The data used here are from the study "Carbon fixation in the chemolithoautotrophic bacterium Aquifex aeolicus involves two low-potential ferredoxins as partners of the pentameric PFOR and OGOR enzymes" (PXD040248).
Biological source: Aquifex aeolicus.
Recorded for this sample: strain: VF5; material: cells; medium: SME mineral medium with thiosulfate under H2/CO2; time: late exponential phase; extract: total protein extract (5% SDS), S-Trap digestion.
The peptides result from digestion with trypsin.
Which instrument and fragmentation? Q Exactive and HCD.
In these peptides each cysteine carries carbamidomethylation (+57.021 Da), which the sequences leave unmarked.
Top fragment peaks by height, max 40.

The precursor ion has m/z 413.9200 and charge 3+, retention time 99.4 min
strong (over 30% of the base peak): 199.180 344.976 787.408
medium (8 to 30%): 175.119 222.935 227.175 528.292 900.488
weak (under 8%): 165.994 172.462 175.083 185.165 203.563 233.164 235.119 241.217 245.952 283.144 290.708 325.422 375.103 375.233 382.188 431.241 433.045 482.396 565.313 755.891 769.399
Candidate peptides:
#1 LILIGTTPHFK	0.99
Precursor mass error: -0.4 ppm
Matched intensity: 57%
Cleavages seen: 5 of 10
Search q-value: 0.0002
From protein: AB hydrolase-1 domain-containing protein (aq_2138, O67895)
Organism: Aquifex aeolicus
Precursor neutral mass: 1238.738 Da
Matched peaks: 199.180 is a(2); 227.175 is b(2); 235.119 is PH internal; 382.188 is PHF internal; 431.241 is y(3); 528.292 is y(4); 769.399 is y(7)-H2O; 787.408 is y(7); 900.488 is y(8)